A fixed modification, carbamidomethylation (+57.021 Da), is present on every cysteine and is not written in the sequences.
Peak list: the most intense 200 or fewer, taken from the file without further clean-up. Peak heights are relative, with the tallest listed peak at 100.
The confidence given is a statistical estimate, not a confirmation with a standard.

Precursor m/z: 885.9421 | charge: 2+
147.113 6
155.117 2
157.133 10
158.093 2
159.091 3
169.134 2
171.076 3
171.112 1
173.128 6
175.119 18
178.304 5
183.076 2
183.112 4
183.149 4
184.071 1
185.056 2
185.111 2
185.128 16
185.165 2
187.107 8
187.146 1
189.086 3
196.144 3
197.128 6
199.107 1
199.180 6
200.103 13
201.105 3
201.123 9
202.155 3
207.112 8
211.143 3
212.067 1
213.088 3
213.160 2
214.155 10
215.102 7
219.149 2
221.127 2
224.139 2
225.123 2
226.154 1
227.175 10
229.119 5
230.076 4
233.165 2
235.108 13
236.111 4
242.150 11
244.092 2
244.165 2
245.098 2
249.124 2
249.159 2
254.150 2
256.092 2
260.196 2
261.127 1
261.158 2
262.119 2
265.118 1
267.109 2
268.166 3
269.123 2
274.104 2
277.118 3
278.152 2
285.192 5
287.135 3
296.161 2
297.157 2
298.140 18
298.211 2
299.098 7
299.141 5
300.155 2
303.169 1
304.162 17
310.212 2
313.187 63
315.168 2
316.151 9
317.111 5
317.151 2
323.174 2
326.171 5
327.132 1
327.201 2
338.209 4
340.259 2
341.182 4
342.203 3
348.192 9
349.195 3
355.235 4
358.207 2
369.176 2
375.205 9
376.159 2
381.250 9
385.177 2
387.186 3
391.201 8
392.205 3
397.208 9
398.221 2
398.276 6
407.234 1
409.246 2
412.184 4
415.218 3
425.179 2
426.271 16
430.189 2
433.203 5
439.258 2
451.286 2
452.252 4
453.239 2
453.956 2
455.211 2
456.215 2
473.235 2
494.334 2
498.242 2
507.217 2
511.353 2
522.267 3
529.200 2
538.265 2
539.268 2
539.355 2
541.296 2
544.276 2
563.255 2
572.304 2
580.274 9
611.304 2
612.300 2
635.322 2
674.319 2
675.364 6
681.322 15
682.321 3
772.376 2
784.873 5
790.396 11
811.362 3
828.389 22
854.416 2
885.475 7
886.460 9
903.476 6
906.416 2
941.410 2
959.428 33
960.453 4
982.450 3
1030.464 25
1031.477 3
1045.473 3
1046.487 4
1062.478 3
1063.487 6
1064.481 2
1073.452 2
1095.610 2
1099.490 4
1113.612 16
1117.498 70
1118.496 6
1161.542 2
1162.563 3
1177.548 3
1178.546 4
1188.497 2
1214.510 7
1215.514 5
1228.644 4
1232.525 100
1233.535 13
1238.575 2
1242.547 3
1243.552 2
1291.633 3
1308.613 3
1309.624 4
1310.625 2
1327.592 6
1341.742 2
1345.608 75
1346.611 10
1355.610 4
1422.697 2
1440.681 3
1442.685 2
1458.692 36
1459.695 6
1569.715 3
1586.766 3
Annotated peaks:
* 175.119 = y1
* 304.162 = y2
* 433.203 = y3
* 580.274 = y4
* 681.322 = y5
* 828.389 = y6
* 959.428 = y7
* 1030.464 = y8
* 1117.498 = y9
* 1232.525 = y10
* 1345.608 = y11
* 1458.692 = y12
* 185.128 = b2
* 313.187 = b3
* 426.271 = b4
* 539.355 = b5
* 158.093 = y1-NH3
* 287.135 = y2-NH3
* 811.362 = y6-NH3
* 941.410 = y7-H2O
* 1099.490 = y9-H2O
* 1214.510 = y10-H2O
* 1327.592 = y11-H2O
* 1440.681 = y12-H2O
* 1569.715 = y13-NH3
* 784.873 = y13-H2O²⁺
* 296.161 = b3-NH3
* 409.246 = b4-NH3
* 157.133 = a2
* 285.192 = a3
* 398.276 = a4
* 199.180 = int(LL-CO)
* 200.103 = int(AQ)
* 201.123 = int(LD-CO)
* 214.155 = int(QL-CO)
* 221.127 = int(FT-CO)
* 227.175 = int(LL)
* 229.119 = int(LD)
* 242.150 = int(QL)
* 249.124 = int(FT)
* 256.092 = int(DSA-H2O)
* 274.104 = int(DSA)
* 277.118 = int(FE)
* 298.140 = int(LDS-H2O)
* 316.151 = int(LDS)
* 342.203 = int(LLD)
* 355.235 = int(QLL)
* 387.186 = int(LDSA)
* 201.105 = int(AQ) 13C
* 299.141 = int(LDS-H2O) 13C
* 682.321 = y5 13C
* 1031.477 = y8 13C
* 1118.496 = y9 13C
* 1215.514 = y10-H2O 13C
* 1233.535 = y10 13C
* 1346.611 = y11 13C
* 1459.695 = y12 13C
Proposed peptide: LAQLLDSAMFTFEER (confidence 99%)
Mods: none
Formula: C79H123N19O25S
Calculated mass: 1769.8658 Da
Matched intensity: 62%
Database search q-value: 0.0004
Observed mass: 1769.870 Da
Order not fixed by the main ion series: L1-A2

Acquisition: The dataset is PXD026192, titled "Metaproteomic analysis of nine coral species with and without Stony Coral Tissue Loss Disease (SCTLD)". Sample details: organism: Dichocoenia stokesii; material: coral nubbin (tissue with skeleton). The proteins underwent trypsin digestion. The instrument used was Orbitrap Fusion Lumos.